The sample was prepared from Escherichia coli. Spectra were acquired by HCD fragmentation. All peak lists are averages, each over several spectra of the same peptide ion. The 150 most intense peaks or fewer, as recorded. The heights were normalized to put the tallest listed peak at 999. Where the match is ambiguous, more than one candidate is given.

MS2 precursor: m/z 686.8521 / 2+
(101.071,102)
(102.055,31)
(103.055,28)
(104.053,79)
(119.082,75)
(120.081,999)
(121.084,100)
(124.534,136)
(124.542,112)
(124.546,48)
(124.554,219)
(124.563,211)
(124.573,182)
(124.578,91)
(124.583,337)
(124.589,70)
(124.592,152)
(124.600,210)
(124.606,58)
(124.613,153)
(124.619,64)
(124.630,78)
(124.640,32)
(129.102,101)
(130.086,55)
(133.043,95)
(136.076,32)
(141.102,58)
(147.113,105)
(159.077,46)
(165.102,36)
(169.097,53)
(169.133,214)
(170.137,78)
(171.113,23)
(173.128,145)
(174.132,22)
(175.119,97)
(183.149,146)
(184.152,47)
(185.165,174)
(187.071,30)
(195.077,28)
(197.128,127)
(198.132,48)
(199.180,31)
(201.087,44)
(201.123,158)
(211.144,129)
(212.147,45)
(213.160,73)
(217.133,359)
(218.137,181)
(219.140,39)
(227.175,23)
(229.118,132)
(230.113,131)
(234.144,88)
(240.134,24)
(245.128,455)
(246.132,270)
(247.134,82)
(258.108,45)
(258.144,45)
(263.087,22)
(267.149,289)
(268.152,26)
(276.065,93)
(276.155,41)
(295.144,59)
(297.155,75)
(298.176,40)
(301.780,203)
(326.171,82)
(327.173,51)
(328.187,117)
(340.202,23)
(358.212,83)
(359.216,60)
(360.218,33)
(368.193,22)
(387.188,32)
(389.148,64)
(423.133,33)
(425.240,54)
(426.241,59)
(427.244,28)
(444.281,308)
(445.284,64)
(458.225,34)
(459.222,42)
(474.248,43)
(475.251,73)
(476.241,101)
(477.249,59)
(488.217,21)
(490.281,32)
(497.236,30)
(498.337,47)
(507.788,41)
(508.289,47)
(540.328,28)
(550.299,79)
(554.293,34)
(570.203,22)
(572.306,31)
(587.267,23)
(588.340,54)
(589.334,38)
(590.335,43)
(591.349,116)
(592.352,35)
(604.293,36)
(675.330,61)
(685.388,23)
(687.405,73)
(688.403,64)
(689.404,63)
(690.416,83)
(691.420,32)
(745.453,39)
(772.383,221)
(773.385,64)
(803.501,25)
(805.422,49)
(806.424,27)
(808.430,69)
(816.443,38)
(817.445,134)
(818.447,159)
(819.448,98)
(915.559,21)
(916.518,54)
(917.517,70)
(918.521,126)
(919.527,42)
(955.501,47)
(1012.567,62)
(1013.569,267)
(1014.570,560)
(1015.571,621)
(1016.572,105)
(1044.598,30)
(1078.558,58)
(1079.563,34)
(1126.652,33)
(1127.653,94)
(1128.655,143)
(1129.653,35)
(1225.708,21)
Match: FFC(+57.02)DIVFPLSK
P(correct): 0.99
Not ruled out: none
Modified residues: carbamidomethylation on C3; Calculated monoisotopic mass: 1371.6897 Da; Explained intensity: 20%; From protein: sn-glycerol-3-phosphate transport system permease protein UgpE (ugpE, P10906); Protein positions: 187-197; Taxon: Escherichia coli; Stretches of unproven order: P8-L9
Peak assignments: 147.113: y1; 234.144: y2; 444.281: y4; 591.349: y5; 690.416: y6; 803.501: y7; 918.521: y8; 1078.558: y9; 295.144: b2; 570.203: b4; 129.102: y1-H2O; 130.086: y1-NH3; 267.149: a2; 120.081: imm F; 133.043: imm C(cam); 121.084: imm F 13C; 268.152: a2 13C; 445.284: y4 13C; 592.352: y5 13C; 691.420: y6 13C; 919.527: y8 13C; 1079.563: y9 13C